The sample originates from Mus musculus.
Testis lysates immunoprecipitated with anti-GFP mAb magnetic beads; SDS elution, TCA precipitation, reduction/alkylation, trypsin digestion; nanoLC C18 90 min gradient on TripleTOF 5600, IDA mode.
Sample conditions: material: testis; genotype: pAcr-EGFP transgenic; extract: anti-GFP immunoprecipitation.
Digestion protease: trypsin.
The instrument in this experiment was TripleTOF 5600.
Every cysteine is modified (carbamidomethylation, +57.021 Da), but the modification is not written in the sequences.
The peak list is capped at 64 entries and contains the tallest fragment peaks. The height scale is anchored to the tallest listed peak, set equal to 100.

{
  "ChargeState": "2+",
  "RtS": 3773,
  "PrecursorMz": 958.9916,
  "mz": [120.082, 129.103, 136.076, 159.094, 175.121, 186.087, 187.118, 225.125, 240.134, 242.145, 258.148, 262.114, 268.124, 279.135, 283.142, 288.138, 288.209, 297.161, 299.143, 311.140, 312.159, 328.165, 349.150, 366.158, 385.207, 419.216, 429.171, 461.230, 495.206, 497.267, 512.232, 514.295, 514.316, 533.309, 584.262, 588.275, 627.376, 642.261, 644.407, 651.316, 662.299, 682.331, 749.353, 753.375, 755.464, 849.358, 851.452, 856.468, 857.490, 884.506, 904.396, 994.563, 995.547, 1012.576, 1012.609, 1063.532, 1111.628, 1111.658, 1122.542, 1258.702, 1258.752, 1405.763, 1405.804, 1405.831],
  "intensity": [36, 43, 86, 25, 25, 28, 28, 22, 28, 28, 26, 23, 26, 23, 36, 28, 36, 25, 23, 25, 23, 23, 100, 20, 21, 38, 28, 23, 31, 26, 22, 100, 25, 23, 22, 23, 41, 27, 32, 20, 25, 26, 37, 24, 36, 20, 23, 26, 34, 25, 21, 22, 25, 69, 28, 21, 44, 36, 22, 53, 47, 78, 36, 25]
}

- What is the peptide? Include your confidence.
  {"NAYYFFVQEKIPELR": 0.99}

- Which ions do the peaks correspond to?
  120.08	immonium F
136.08	immonium Y
175.12	y(1)
186.09	b(2)
349.15	b(3)
497.27	y(4)-NH3
514.30	y(4)
627.38	y(5)
642.26	b(5)-NH3
755.46	y(6)
884.51	y(7)
994.56	y(8)-H2O
995.55	y(8)-NH3
1012.58	y(8)
1111.66	y(9)
1258.70	y(10)
1405.80	y(11)